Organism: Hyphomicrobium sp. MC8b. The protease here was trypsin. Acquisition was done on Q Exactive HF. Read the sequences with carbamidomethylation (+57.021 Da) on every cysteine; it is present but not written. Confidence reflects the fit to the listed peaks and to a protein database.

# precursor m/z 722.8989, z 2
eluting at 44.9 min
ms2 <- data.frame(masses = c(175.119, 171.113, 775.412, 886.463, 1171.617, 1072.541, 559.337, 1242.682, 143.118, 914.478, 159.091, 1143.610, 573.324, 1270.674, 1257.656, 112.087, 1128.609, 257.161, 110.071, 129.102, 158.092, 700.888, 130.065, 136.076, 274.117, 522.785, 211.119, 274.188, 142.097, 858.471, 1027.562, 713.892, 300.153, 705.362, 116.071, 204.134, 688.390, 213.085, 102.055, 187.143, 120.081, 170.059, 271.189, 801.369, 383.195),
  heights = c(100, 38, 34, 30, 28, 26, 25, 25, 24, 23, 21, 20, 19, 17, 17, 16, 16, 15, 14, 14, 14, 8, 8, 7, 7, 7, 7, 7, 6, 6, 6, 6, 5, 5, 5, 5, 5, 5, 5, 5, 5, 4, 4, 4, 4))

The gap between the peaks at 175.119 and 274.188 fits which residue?
The observed gap, 99.069, agrees with the residue mass of valine (V), 99.068.

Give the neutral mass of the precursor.
It comes to 1443.783 Da, via (m/z − 1.00728) × 2.

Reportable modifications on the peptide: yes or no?
No, none.

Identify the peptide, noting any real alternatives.
VAETLRSEWVVR
Chance of being right: 0.99

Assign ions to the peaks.
102.055 → immonium E
112.087 → immonium R-NH3
143.118 → a2
158.092 → y1-NH3
159.091 → immonium W
171.113 → b2
175.119 → y1
257.161 → y2-NH3
274.188 → y2
300.153 → b3
383.195 → b4-H2O
559.337 → y4
573.324 → y9 2+
713.892 → parent-H2O 2+
775.412 → y6
858.471 → a8
886.463 → b8
914.478 → y7-NH3
1027.562 → y8-NH3
1072.541 → b9
1128.609 → y9-NH3
1143.610 → a10
1171.617 → b10
1242.682 → a11
1257.656 → y10-NH3
1270.674 → b11

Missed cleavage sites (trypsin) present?
1; cleavage was missed after R6.

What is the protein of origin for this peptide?
Aspartate--tRNA(Asp/Asn) ligase (aspS, A0A1I7NQC1, Hyphomicrobium facile), residues 66 to 77.

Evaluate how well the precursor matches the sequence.
With a calculated m/z of 722.8990, the error comes to -0.1 ppm.